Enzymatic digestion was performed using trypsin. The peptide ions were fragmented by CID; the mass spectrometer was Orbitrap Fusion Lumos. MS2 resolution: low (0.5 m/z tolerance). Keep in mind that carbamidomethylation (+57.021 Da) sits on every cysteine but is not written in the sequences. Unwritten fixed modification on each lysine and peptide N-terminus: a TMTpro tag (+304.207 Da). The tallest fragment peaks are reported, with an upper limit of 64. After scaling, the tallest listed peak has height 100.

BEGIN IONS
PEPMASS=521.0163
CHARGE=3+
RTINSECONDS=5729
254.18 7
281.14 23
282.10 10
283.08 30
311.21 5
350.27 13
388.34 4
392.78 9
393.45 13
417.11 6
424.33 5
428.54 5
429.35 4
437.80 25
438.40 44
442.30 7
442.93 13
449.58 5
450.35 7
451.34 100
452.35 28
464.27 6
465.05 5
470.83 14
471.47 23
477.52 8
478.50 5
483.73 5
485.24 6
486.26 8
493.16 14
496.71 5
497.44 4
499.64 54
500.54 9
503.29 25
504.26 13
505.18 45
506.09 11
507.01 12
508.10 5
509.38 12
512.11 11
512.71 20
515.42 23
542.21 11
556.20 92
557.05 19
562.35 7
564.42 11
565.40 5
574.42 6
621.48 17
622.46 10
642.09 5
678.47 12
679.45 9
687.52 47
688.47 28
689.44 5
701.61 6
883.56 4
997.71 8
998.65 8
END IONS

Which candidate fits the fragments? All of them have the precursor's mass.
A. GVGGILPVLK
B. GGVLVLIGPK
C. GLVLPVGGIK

C, peptide GLVLPVGGIK. b and y ions with a match: 6 for A, 1 for B and 11 for C.

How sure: 0.99
Annotated peaks: 451.34 y(1) | 556.20 b(9) 2+ | 499.64 b(8) 2+ | 687.52 b(4) | 283.08 y(2) 2+ | 452.35 y(1) isotope | 688.47 b(4) isotope | 437.80 y(6) 2+ | 515.42 precursor-H2O 3+ | 621.48 y(3) | 470.83 b(7) 2+ | 678.47 y(4) | 564.42 y(2) | 392.78 b(5) 2+ | 997.71 b(8) | 442.30 b(6) 2+ | 574.42 b(3) | 565.40 y(2) isotope | 311.21 y(3) 2+ | 883.56 b(6)